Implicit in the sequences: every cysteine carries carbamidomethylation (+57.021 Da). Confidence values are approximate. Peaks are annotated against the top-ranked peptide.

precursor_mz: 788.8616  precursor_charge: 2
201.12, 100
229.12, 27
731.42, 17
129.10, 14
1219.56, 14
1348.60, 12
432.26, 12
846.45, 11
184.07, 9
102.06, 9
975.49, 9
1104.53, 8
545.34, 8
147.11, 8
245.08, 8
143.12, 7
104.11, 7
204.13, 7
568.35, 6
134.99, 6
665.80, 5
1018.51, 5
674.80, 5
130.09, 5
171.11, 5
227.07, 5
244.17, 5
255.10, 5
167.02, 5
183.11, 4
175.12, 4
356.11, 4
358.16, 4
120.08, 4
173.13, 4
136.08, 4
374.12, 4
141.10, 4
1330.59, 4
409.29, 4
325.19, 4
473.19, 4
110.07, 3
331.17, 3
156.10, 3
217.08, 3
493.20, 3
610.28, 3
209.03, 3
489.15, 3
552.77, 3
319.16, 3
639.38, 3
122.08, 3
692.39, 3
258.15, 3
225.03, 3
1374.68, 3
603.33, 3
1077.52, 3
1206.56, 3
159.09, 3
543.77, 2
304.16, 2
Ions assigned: {"147.11": "y1", "432.26": "y3", "545.34": "y4", "731.42": "y5", "846.45": "y6", "975.49": "y7", "1104.53": "y8", "552.77": "y8^2", "1219.56": "y9", "610.28": "y9^2", "1348.60": "y10", "674.80": "y10^2", "229.12": "b2", "358.16": "b3", "473.19": "b4", "129.10": "y1-18", "130.09": "y1-17", "258.15": "y2-18", "543.77": "y8-18^2", "1330.59": "y10-18", "665.80": "y10-18^2", "201.12": "a2", "217.08": "internal ED-28", "227.07": "internal ED-18", "245.08": "internal ED", "356.11": "internal EDE-18", "374.12": "internal EDE", "489.15": "internal DEED", "102.06": "imm. E", "159.09": "imm. W"}
Rank 1: DIEDEEDWIREK (0.99)
Chemical formula: C67H101N17O27 | Monoisotopic mass: 1575.7053 Da | Explained intensity: 69% | Bonds covered: 9 of 11 | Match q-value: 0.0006

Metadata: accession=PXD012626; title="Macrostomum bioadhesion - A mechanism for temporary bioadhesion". Sample organism: Macrostomum lignano. Protein digestion was performed with trypsin. Instrument used: Q Exactive. Fragmentation used: HCD.